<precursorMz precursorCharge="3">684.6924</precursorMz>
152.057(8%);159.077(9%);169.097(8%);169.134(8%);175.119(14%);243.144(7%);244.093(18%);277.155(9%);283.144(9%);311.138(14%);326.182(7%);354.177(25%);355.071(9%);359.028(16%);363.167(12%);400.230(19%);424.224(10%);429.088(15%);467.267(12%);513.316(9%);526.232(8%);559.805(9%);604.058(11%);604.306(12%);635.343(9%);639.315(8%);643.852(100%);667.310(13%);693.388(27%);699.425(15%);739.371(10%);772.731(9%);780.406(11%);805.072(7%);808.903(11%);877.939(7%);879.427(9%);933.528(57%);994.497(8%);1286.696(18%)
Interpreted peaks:
175.12 y1
400.23 y4
513.32 y5
933.53 y9
467.27 y9(2+)
559.81 y11(2+)
1286.70 y13
643.85 y13(2+)
693.39 y14(2+)
244.09 b3
667.31 b6
635.34 y13-NH3(2+)
639.32 a6
169.10 int. PA
277.16 int. YL
283.14 int. FY-CO
311.14 int. FY
354.18 int. PAGQ
424.22 int. FYL
ID: AGDFYLVPAGQPHSVLPGAR
Estimated confidence: fairly high
Mods: none | Elemental formula: C94H142N26O26 | Precursor mass error: -1.7 ppm | Organism: Caulobacter vibrioides | Observed mass: 2051.055 Da

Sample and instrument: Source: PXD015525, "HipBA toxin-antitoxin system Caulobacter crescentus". Organism(s): Caulobacter vibrioides NA1000. Sample conditions: strain: NA1000; material: cells; genotype: wild type; time: exponential phase; medium: PYE; extract: SCX fraction, IMAC phosphopeptide enrichment. Digested with trypsin. MS instrument: Q Exactive | fragmentation: HCD.